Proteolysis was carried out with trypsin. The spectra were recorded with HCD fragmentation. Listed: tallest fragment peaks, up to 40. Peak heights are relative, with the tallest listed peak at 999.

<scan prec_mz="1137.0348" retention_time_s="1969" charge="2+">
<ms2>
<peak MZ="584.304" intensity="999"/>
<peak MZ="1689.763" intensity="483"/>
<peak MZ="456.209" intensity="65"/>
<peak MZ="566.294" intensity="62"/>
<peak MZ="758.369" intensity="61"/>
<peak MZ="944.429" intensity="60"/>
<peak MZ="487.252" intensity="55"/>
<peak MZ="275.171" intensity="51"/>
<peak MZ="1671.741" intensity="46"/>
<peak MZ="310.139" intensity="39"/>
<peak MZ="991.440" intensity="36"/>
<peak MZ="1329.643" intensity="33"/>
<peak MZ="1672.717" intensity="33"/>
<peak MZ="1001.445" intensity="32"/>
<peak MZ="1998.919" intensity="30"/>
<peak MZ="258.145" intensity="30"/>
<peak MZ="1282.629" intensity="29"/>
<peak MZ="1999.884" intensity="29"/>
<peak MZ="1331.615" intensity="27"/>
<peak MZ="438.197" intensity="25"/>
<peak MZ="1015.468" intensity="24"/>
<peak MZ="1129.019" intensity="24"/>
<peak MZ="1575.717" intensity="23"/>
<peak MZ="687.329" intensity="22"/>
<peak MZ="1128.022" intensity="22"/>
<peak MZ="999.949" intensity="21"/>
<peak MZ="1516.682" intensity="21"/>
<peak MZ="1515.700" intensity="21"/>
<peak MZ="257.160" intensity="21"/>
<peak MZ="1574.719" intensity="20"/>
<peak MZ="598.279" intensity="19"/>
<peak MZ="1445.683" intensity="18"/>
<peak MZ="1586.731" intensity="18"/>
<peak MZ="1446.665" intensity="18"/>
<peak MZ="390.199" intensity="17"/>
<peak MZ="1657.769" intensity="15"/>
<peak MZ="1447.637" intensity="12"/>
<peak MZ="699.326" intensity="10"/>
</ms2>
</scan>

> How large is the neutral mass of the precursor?
Using (m/z − 1.00728) × 2, the mass is 2272.055 Da.

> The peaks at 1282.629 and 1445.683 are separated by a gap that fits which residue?
A gap of 163.054 fits tyrosine (Y), residue mass 163.063.

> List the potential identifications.
KN[+0.9840]DKEAAGEGPALYEDPPDQK (0.99)

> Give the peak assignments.
257.160 y2-H2O, 258.145 y2-NH3, 275.171 y2, 310.139 internal-DPP, 390.199 y3, 438.197 internal-PPDQ, 487.252 b4, 566.294 y5-H2O, 584.304 y5, 598.279 b5-H2O, 687.329 b6, 699.326 y6, 758.369 b7, 944.429 b9, 991.440 y8, 999.949 b19 2+, 1001.445 b10, 1015.468 y19 2+, 1128.022 precursor-H2O 2+, 1282.629 b13, 1329.643 y12, 1445.683 b14, 1515.700 y14, 1574.719 b15, 1575.717 b15 M+1, 1586.731 y15, 1657.769 y16, 1671.741 b16-H2O, 1672.717 b16-NH3, 1689.763 b16, 1998.919 b19